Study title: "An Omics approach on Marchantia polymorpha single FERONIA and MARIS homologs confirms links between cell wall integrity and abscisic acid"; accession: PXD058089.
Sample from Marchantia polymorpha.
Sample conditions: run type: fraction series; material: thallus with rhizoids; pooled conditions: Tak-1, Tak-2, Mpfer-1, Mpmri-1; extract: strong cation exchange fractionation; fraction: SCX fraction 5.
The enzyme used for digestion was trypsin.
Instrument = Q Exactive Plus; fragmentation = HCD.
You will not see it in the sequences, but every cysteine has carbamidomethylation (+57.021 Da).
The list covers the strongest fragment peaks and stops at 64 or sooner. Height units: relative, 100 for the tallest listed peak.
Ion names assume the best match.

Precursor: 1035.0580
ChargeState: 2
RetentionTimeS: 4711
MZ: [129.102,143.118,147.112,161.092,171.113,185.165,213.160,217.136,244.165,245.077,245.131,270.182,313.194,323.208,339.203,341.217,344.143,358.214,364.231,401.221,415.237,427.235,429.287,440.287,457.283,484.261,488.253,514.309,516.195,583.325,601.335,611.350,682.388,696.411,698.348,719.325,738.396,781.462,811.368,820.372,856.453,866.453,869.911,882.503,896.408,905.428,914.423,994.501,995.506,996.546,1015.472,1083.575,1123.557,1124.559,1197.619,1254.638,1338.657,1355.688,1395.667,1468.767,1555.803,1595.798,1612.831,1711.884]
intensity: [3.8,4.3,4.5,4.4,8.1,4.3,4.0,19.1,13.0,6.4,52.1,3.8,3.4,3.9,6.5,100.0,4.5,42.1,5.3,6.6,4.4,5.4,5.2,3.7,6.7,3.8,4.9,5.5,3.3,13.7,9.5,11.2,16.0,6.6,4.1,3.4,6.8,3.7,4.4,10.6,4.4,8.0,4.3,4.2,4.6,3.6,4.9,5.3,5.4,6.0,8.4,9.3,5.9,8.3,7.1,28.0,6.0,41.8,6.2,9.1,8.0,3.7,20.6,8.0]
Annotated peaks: {"y1-H2O": 129.10, "internal VA-CO": 143.12, "y1": 147.11, "internal VA": 171.11, "internal IV-CO": 185.17, "internal IV": 213.16, "a2": 217.14, "y2": 244.17, "b2": 245.13, "internal IVG": 270.18, "y3-H2O": 323.21, "y3": 341.22, "b3": 358.21, "a4": 429.29, "y4": 440.29, "b4": 457.28, "b5": 514.31, "b6-H2O": 583.33, "b6": 601.34, "y6": 611.35, "y7": 682.39, "b7-H2O": 696.41, "y8": 781.46, "y18²⁺": 856.45, "y9": 882.50, "y10": 996.55, "y11": 1083.58, "y12": 1197.62, "y13": 1254.64, "y14-NH3": 1338.66, "y14": 1355.69, "y15": 1468.77, "y16": 1555.80, "y17-NH3": 1595.80, "y17": 1612.83, "y18": 1711.88}
Candidate: MIIVGSITGNSNTVAGNVPPK (99%)
Elemental formula: C89H153N25O29S
Calculated monoisotopic mass: 2068.0987 Da
Explained intensity: 77%
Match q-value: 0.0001
Observed mass: 2068.101 Da
Residues whose order the peaks leave open: M1-I2, G16-N17